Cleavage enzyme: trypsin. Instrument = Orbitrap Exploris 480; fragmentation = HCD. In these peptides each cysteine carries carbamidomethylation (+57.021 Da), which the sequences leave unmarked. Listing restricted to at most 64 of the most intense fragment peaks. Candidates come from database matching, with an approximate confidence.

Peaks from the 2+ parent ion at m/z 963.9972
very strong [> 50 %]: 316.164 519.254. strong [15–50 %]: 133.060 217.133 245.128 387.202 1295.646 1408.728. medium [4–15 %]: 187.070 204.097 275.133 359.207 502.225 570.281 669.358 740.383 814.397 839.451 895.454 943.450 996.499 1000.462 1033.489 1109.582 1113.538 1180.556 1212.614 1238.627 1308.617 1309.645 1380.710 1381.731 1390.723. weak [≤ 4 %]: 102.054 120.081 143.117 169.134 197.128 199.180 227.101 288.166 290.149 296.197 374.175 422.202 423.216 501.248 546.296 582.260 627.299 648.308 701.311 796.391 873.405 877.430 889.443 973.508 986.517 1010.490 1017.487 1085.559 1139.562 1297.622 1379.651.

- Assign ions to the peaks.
  133.060 → y1
204.097 → y2
275.133 → y3
422.202 → y4
519.254 → y5
197.128 → b2
296.197 → b3
669.358 → b6
895.454 → b8
996.499 → b9
1109.582 → b10
1238.627 → b11
1295.646 → b12
1408.728 → b13
187.070 → y2-NH3
502.225 → y5-NH3
1390.723 → b13-H2O
169.134 → a2
217.133 → int(FP-CO)
227.101 → int(PE)
245.128 → int(FP)
290.149 → int(FAA)
316.164 → int(PFA)
387.202 → int(PFAA)
627.299 → int(PETLEG)
701.311 → int(PEFPET)
102.054 → immonium E
120.081 → immonium F

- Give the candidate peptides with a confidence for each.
  * VPVPEFPETLEGIPFAAN (confidence 0.99)
Looks chimeric with: EMAAFAQFGSDLDAATQR (2+), giving y5 546.296, y10 1033.489, y11 1180.556, y12 1308.617, y13 1379.651